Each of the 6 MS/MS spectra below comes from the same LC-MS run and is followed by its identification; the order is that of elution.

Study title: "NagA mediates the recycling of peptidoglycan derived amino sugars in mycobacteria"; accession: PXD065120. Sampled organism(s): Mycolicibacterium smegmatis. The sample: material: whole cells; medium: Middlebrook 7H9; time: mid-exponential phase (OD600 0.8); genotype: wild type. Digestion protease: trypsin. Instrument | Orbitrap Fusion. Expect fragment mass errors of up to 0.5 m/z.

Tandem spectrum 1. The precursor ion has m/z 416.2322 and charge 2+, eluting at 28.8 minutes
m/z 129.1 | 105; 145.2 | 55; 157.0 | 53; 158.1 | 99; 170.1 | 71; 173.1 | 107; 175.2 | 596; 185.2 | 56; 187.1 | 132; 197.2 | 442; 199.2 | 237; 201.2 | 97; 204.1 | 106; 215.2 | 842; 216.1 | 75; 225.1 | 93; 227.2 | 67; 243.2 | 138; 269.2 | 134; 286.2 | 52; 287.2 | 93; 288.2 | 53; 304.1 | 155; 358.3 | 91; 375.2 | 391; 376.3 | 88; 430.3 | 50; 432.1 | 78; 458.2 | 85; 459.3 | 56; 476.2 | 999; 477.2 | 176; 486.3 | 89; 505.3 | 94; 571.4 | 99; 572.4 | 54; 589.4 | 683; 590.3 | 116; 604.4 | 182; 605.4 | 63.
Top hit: ELLTAER - very high, 99%
Calculated monoisotopic mass: 830.4498 Da
Ions assigned: y1-H2O (157.0); y1-NH3 (158.1); y1 (175.2); a2 (215.2); b2-H2O (225.1); b2 (243.2); y2-NH3 (287.2); y2 (304.1); y3-NH3 (358.3); y3 (375.2); y3 13C (376.3); y4-H2O (458.2); y4 (476.2); y4 13C (477.2); y5-H2O (571.4); y5 (589.4); y5 13C (590.3)

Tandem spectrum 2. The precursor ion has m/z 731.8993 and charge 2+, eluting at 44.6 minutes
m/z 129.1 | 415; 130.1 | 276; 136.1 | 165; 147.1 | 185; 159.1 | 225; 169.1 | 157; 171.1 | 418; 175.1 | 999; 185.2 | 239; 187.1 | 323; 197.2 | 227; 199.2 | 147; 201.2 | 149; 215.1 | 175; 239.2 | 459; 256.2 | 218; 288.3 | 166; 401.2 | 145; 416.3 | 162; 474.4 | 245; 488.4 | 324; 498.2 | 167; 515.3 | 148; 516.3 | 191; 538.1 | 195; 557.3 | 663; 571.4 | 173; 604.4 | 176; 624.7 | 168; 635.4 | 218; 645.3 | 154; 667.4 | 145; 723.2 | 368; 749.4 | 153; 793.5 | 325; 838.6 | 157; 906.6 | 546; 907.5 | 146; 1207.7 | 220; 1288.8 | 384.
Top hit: VRWDLPAHVVDR - very high, 99%
Calculated monoisotopic mass: 1461.7841 Da
Ions assigned: imm(W) (159.1); y1 (175.1); b2-NH3 (239.2); b2 (256.2); y4 (488.4); b9++ (538.1); b4 (557.3); y10++ (604.4); precursor-H2O++ (723.2); b6-H2O (749.4); y7 (793.5); b7 (838.6); y8 (906.6); y8 13C (907.5); y10 (1207.7); b11 (1288.8)

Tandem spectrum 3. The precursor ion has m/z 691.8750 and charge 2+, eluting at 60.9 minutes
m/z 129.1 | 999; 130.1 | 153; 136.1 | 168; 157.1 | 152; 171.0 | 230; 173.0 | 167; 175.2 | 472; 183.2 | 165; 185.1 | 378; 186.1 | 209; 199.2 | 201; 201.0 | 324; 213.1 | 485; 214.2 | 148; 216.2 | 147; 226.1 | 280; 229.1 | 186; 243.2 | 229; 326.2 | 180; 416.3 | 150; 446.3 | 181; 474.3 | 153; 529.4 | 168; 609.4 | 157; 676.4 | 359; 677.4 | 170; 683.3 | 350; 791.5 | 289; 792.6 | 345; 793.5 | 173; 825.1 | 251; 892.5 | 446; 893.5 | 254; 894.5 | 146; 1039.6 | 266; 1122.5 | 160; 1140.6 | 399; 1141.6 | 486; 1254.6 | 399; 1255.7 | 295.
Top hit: KNTFTDFIAVAR - very high, 99%
Calculated monoisotopic mass: 1381.7354 Da
Ions assigned: y1-H2O (157.1); y1 (175.2); b2-NH3 (226.1); y2-NH3 (229.1); b2 (243.2); b3-H2O (326.2); y4 (416.3); b4-NH3 (474.3); y5 (529.4); y6 (676.4); y6 13C (677.4); precursor-H2O++ (683.3); y7 (791.5); y8 (892.5); y8 13C (893.5); y9 (1039.6); y10-H2O (1122.5); y10 (1140.6); y11 (1254.6); y11 13C (1255.7)

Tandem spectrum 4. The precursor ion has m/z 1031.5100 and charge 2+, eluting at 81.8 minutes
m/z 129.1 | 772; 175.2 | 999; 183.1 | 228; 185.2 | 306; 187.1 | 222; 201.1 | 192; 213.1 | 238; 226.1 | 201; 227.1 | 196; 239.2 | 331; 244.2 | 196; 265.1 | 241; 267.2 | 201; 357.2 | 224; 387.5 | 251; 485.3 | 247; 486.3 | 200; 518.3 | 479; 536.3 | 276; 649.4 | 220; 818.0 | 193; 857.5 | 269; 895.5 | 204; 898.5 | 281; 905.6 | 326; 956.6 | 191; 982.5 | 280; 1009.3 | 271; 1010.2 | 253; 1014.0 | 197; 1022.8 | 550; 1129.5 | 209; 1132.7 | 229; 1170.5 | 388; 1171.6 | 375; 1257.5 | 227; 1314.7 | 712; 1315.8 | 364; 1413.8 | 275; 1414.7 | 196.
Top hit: EYKDIVGQFSYVVETER - very high, 99%
Calculated monoisotopic mass: 2061.0055 Da
Ions assigned: y1 (175.2); a2 (265.1); b4-H2O (518.3); b4 (536.3); b5 (649.4); y7 (895.5); y8 (982.5); precursor-H2O++ (1022.8); y9 (1129.5); y11 (1314.7); y11 13C (1315.8); y12 (1413.8); y12 13C (1414.7)

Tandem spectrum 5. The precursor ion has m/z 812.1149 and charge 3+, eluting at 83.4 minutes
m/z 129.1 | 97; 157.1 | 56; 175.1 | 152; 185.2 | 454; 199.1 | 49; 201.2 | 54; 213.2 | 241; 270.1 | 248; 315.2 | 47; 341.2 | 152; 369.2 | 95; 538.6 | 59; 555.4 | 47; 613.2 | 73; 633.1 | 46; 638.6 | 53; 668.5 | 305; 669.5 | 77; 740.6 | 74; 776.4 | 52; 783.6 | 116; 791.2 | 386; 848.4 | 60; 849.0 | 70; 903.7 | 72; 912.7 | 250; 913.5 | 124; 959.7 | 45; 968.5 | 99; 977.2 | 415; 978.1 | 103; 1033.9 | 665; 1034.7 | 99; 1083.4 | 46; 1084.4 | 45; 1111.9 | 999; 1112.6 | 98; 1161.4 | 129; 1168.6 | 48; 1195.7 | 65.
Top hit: IVGVIEQDTGARPISDDLPALVR - very high, 99%
Calculated monoisotopic mass: 2433.3227 Da
Ions assigned: y1-H2O (157.1); y1 (175.1); a2 (185.2); b2 (213.2); b3 (270.1); a4 (341.2); b4 (369.2); y5 (555.4); y6 (668.5); y6 13C (669.5); y14++ (740.6); y7 (783.6); y15++ (791.2); y16++ (848.4); y17-H2O++ (903.7); y17++ (912.7); y18++ (977.2); y19++ (1033.9); y21++ (1111.9); y22++ (1161.4); y11 (1195.7)

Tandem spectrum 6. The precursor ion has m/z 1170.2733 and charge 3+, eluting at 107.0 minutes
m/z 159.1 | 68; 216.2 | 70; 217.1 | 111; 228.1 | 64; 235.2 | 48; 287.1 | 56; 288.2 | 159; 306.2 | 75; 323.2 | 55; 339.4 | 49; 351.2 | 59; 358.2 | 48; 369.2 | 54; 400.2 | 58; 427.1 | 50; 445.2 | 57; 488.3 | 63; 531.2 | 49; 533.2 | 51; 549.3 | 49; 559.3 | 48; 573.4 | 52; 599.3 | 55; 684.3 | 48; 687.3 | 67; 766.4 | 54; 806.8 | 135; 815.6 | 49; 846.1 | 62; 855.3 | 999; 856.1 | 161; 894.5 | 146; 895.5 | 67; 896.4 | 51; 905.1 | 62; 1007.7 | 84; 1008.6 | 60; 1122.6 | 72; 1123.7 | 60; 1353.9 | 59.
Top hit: FSALNTAVWSGGSFIYVPPGVHVDIPLQAYFR - high, 90%
Calculated monoisotopic mass: 3507.7979 Da
Ions assigned: imm(W) (159.1); b2-H2O (217.1); b2 (235.2); b3-H2O (288.2); b3 (306.2); b5 (533.2); y5 (684.3); b7-H2O (687.3); y14++ (806.8); y15++ (855.3); y7 (894.5); y7 13C (895.5); y8 (1007.7); y8 13C (1008.6); y9 (1122.6); y9 13C (1123.7)